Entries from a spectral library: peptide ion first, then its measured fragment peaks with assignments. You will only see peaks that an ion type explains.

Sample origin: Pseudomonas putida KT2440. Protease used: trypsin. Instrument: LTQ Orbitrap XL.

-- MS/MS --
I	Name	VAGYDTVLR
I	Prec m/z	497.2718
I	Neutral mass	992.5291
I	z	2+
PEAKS
72.081 ... 99% (V immonium)
74.061 ... 7% (T immonium)
86.097 ... 47% (L/I immonium)
136.076 ... 10% (Y immonium)
143.118 ... 48% (a2)
171.113 ... 25% (b2)
173.128 ... 100% (internal-TV-CO)
175.118 ... 7% (y1)
201.123 ... 11% (internal-TV)
488.318 ... 6% (y4)
603.347 ... 11% (y5)
823.431 ... 39% (y7)
894.463 ... 18% (y8)
Estimated probability: 0.98

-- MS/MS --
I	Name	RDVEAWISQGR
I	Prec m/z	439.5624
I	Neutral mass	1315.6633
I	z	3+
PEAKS
159.092 ... 66% (W immonium)
232.139 ... 5% (y2)
360.197 ... 9% (y3)
447.230 ... 100% (y4)
500.246 ... 20% (b4)
543.289 ... 9% (y5-NH3)
560.315 ... 38% (y5)
571.284 ... 53% (b5)
729.365 ... 15% (y6-NH3)
757.360 ... 39% (b6)
Estimated probability: 0.99